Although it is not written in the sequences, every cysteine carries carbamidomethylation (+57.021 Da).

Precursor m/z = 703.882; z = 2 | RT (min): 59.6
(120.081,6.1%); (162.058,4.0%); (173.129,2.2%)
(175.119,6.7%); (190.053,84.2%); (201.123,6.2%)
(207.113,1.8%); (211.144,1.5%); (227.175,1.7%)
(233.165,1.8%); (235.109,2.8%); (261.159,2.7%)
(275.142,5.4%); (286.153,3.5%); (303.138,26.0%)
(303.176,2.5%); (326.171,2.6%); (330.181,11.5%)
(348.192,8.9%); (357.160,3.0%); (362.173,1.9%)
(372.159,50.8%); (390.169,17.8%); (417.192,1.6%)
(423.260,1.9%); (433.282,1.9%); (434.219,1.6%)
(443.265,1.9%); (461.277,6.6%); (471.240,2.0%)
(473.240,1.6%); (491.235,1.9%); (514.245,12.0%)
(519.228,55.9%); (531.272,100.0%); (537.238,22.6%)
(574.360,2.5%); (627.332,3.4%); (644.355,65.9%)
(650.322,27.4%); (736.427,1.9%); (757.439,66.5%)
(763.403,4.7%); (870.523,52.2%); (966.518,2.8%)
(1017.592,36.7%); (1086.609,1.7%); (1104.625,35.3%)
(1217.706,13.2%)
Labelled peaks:
120.08  imm(F)
162.06  a1
173.13  int(IS-CO)
175.12  y1
190.05  b1
201.12  int(IS)
207.11  int(SF-CO)
211.14  int(LP)
227.18  int(LI)
233.17  int(FL-CO)
235.11  int(SF)
261.16  int(FL)
275.14  a2
286.15  y2-NH3
303.14  b2
303.18  y2
326.17  b3-CH4SO
330.18  int(ISF-H2O)
348.19  int(ISF)
357.16  int(PMQ)
362.17  a3
372.16  b3-H2O
390.17  b3
417.19  y3-NH3
434.22  y3
461.28  int(ISFL)
473.24  b4-CH4SO
514.25  y4-NH3
519.23  b4-H2O
531.27  y4
537.24  b4
627.33  y5-NH3
644.36  y5
650.32  b5
757.44  y6
763.40  b6
870.52  y7
1017.59  y8
1086.61  y9-H2O
1104.63  y9
1217.71  y10
Putative peptide: [+42.0106]-M[+15.9949]ISFLILPMQR, probability 85% or [+42.0106]-M[+15.9949]LSFLILPMQR, probability 15%
The I/L forms fit the peaks equally well.
Modifications: acetylation on the N-terminus and oxidation on M1
Formula: C64H107N15O16S2
Monoisotopic mass: 1405.7462 Da
Share of listed intensity explained: 98%
Bond coverage: 10 of 10
Order not fixed by the main ion series: none

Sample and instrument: Sample from Homo sapiens. Tandem mass spectra were obtained by HCD.